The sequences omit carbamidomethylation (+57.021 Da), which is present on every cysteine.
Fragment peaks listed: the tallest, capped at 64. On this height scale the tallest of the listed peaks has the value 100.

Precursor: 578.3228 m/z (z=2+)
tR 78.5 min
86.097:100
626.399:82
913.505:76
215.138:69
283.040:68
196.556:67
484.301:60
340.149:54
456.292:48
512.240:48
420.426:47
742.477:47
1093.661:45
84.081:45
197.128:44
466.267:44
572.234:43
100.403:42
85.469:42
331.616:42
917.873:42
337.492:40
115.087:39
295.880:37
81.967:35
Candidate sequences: {"ELDATGLPAIR": "90%"}
Monoisotopic mass: 1154.6295 Da; Precursor error: +1.3 ppm; Protein match: Zgc:136472 (zgc:136472, A0A671XCP7); Species: Sparus aurata; Precursor neutral mass: 1154.631 Da
Interpreted peaks: y4 at 456.29; y6 at 626.40; y9 at 913.51; b3-H2O at 340.15; b5-H2O at 512.24; a2 at 215.14; L/I immonium at 86.10

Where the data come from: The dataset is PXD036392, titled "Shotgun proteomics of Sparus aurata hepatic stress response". Organism(s): Sparus aurata. Sample conditions: material: liver; trial: overcrowding; time: 54 days. The digestion used trypsin. Instrument | Q Exactive.